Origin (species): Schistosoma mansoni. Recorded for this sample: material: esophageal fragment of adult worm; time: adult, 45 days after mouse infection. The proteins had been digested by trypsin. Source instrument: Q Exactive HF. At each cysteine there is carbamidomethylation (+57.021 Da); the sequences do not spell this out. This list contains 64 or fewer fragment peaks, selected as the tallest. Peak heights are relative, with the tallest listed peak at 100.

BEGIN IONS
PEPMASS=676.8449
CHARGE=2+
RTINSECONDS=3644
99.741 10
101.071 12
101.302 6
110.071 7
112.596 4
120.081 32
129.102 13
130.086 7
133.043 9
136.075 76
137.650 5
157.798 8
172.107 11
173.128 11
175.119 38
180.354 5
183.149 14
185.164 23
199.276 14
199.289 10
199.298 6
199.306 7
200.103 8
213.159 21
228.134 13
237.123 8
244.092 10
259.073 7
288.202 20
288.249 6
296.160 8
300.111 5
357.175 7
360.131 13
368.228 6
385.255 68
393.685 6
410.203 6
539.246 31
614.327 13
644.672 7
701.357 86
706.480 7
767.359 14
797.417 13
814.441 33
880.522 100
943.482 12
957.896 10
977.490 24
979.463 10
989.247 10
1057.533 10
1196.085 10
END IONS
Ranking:
1. [Gln->pyro-Glu]-QALNELSNDPIR (confident)
Mods: cyclisation to pyroglutamate on the N-terminus
Precursor mass error: +1.5 ppm
Intensity explained: 39%
Backbone bonds with an ion: 8 of 11
Measured neutral mass: 1351.675 Da
Order not shown by the fragments: Q1-L3, N8-D9
Fragment assignments: 701.357 is y6, 385.255 is y3, 175.119 is y1, 814.441 is y7, 539.246 is b5, 288.202 is y2, 614.327 is y5, 797.417 is y7-NH3, 101.071 is Q immonium, 943.482 is y8, 1057.533 is y9, 296.160 is b3, 357.175 is int LNE, 410.203 is b4, 368.228 is y3-NH3